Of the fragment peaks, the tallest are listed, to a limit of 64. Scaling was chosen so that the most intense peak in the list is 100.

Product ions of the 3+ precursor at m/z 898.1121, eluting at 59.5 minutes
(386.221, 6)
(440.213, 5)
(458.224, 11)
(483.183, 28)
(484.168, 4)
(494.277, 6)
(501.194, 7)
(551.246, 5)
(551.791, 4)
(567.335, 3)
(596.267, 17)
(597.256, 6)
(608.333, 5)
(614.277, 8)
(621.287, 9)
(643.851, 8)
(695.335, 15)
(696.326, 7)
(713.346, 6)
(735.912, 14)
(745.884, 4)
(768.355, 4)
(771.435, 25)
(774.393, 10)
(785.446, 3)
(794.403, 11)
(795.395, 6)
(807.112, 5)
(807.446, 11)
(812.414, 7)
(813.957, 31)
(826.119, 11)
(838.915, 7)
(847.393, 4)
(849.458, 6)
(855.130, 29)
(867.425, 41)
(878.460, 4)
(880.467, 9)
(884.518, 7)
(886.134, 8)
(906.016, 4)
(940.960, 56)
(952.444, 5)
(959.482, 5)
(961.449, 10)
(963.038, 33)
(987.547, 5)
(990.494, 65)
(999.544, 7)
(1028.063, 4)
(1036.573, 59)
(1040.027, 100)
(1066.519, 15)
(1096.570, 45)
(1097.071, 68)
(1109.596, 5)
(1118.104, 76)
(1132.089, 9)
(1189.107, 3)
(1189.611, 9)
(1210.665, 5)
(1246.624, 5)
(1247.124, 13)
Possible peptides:
1. EADNAIVVFGEGGDRYDIPK(prop)SEVR, probability 45%
Fragment ions: 386.221: y6++ | 483.183: b5-H2O+ | 484.168: b5-NH3+ | 501.194: b5+ | 596.267: b6-H2O+ | 597.256: b6-NH3+ | 614.277: b6+ | 695.335: b7-H2O+ | 696.326: b7-NH3+ | 713.346: b7+ | 745.884: y12++ | 771.435: y6+ | 774.393: y13++ | 794.403: b8-H2O+ | 812.414: b8+ | 838.915: y14++ | 847.393: b16++ | 867.425: y15++ | 884.518: y7+ | 940.960: y16++ | 952.444: b18-H2O++ | 959.482: b9+ | 961.449: b18++ | 990.494: y17++ | 999.544: y8+ | 1040.027: y18++ | 1096.570: y19++ | 1097.071: y19++ isotope | 1132.089: y20++ | 1189.107: y21++ | 1189.611: y21++ isotope | 1246.624: y22++ | 1247.124: y22++ isotope

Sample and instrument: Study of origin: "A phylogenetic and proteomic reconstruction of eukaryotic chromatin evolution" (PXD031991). Sample details: organism: Acanthamoeba castellanii; extract: acid-extracted histones. Peptides were produced with trypsin as the protease. Instrument and fragmentation method: Orbitrap Fusion Lumos, CID.